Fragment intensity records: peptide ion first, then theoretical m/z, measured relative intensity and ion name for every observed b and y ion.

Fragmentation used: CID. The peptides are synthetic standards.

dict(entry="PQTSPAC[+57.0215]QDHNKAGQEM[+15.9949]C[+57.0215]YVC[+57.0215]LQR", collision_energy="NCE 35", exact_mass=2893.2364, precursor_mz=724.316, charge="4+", peaks=[(226.119, 0.04, "b_2"), (303.178, 0.01, "y_2"), (327.166, 0.02, "b_3"), (414.198, 0.02, "b_4"), (416.262, 0.03, "y_3"), (499.731, 0.01, "y_7²⁺"), (553.586, 0.01, "y_13³⁺"), (573.249, 0.03, "y_8²⁺"), (576.292, 0.16, "y_4"), (582.288, 0.01, "b_6"), (583.925, 0.02, "b_16³⁺"), (618.757, 0.02, "b_11²⁺"), (632.937, 0.04, "b_17³⁺"), (637.770, 0.08, "y_9²⁺"), (675.361, 0.16, "y_5"), (682.804, 0.02, "b_12²⁺"), (686.281, 0.03, "b_18³⁺"), (701.799, 0.03, "y_10²⁺"), (740.635, 0.02, "b_19³⁺"), (742.319, 0.01, "b_7"), (765.829, 0.01, "y_12²⁺"), (771.659, 0.03, "y_18³⁺"), (773.658, 0.02, "b_20³⁺"), (810.863, 0.02, "b_15²⁺"), (827.689, 0.18, "y_20³⁺"), (829.876, 0.03, "y_13²⁺"), (838.424, 0.09, "y_6"), (856.700, 0.23, "y_21³⁺"), (864.696, 0.01, "b_22³⁺"), (870.377, 0.05, "b_8"), (875.384, 0.04, "b_16²⁺"), (886.897, 0.02, "y_14²⁺"), (890.382, 1.00, "y_22³⁺"), (907.382, 0.02, "b_23³⁺"), (933.068, 0.03, "y_23³⁺"), (948.902, 0.02, "b_17²⁺"), (955.427, 0.05, "y_15²⁺"), (985.404, 0.03, "b_9"), (998.455, 0.10, "y_7"), (1012.940, 0.03, "y_16²⁺"), (1076.970, 0.01, "y_17²⁺"), (1145.490, 0.03, "y_8")])

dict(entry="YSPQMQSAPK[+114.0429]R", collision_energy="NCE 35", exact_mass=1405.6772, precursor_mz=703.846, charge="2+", peaks=[(417.257, 0.01, "y_2"), (476.214, 0.02, "b_4"), (514.310, 0.22, "y_3"), (578.798, 1.00, "y_9²⁺"), (585.347, 0.05, "y_4"), (607.254, 0.04, "b_5"), (622.314, 0.05, "y_10²⁺"), (672.379, 0.16, "y_5"), (735.313, 0.02, "b_6"), (800.437, 0.07, "y_6"), (893.382, 0.06, "b_8"), (931.478, 0.05, "y_7"), (1156.589, 0.01, "y_9"), (1232.573, 0.02, "b_10")])

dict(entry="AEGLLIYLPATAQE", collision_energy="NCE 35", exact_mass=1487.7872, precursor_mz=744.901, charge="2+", peaks=[(258.108, 0.02, "b_3"), (276.119, 0.02, "y_2"), (347.156, 0.02, "y_3"), (371.193, 0.02, "b_4"), (448.204, 0.03, "y_4"), (484.277, 0.06, "b_5"), (597.361, 0.26, "b_6"), (616.294, 1.00, "y_6"), (729.378, 0.25, "y_7"), (760.424, 0.25, "b_7"), (873.508, 0.85, "b_8"), (892.441, 0.31, "y_8"), (1005.525, 0.07, "y_9"), (1041.598, 0.05, "b_10"), (1118.609, 0.03, "y_10"), (1142.646, 0.05, "b_11"), (1213.683, 0.08, "b_12"), (1341.741, 0.04, "b_13")])

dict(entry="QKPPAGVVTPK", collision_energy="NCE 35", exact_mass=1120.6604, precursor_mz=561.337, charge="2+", peaks=[(244.166, 0.02, "y_2"), (257.161, 0.03, "b_2"), (261.655, 0.02, "b_5²⁺"), (272.179, 0.01, "y_5²⁺"), (345.213, 0.02, "y_3"), (433.261, 0.31, "y_9²⁺"), (444.282, 0.02, "y_4"), (488.285, 0.04, "b_10²⁺"), (497.308, 0.04, "y_10²⁺"), (522.303, 0.01, "b_5"), (543.350, 0.19, "y_5"), (600.372, 0.02, "y_6"), (768.461, 0.03, "y_8"), (865.514, 1.00, "y_9"), (878.509, 0.02, "b_9"), (975.562, 0.01, "b_10")])

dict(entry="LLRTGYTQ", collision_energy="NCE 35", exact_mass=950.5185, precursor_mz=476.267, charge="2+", peaks=[(147.076, 0.24, "y_1"), (227.175, 0.13, "b_2"), (248.124, 0.39, "y_2"), (383.277, 0.48, "b_3"), (403.232, 0.07, "b_7²⁺"), (411.187, 0.15, "y_3"), (419.725, 0.07, "y_7²⁺"), (468.209, 0.09, "y_4"), (484.324, 0.04, "b_4"), (541.346, 0.11, "b_5"), (569.257, 0.33, "y_5"), (704.409, 0.70, "b_6"), (725.358, 0.37, "y_6"), (805.457, 1.00, "b_7"), (838.442, 0.07, "y_7")])

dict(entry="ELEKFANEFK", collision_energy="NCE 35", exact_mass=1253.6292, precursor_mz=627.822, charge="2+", peaks=[(294.181, 0.54, "y_2"), (442.237, 0.15, "y_7²⁺"), (506.759, 0.23, "y_8²⁺"), (537.267, 0.15, "y_4"), (563.301, 0.38, "y_9²⁺"), (608.304, 0.46, "y_5"), (755.372, 1.00, "y_6"), (883.467, 0.38, "y_7"), (961.463, 0.38, "b_8"), (1012.510, 0.23, "y_8"), (1108.531, 0.15, "b_9")])